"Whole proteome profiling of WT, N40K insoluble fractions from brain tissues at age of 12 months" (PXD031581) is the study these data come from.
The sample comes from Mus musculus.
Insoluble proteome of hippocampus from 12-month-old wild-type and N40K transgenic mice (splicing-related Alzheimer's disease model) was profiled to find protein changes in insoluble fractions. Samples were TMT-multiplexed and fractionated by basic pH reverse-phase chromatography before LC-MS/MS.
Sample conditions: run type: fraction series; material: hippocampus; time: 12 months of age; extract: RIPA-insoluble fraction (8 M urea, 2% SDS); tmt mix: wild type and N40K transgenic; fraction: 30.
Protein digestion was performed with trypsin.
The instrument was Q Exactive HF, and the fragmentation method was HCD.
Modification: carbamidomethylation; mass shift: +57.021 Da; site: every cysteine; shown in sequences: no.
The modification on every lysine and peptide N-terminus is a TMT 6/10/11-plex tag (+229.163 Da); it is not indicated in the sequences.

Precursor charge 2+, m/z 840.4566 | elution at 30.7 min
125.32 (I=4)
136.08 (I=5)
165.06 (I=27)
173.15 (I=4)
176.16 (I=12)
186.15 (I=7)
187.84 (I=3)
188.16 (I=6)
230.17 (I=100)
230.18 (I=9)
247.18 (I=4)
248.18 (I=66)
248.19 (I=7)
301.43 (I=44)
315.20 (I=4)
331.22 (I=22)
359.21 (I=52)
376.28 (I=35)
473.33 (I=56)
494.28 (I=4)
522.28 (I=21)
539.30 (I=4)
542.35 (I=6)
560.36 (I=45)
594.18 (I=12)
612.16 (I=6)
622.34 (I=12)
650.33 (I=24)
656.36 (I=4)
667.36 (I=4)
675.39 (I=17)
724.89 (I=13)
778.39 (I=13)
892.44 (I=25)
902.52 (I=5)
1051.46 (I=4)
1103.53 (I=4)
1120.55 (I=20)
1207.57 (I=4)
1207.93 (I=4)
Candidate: EYQQNIDSPK
Match probability: 99%
PTMs: only the fixed ones; Calculated mass: 1678.8932 Da; Precursor mass error: +3.2 ppm; Share of listed intensity explained: 66%; Backbone bonds with an ion: 9 of 9; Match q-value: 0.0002; From protein: Semaphorin-6D (Sema6d, Q76KF0); Location: 727-736; Organism: Mus musculus; Precursor neutral mass: 1678.899 Da; Order not fixed by the main ion series: none
Identified fragments:
230.17,tag ion
473.33,y2
359.21,b1
560.36,y3
376.28,y1
892.44,b5
650.33,b3
331.22,a1
522.28,b2
1120.55,b7
675.39,y4
778.39,b4
622.34,a3
542.35,y3-H2O
902.52,y6
136.08,immonium Y
1207.57,b8
494.28,a2
1103.53,b7-NH3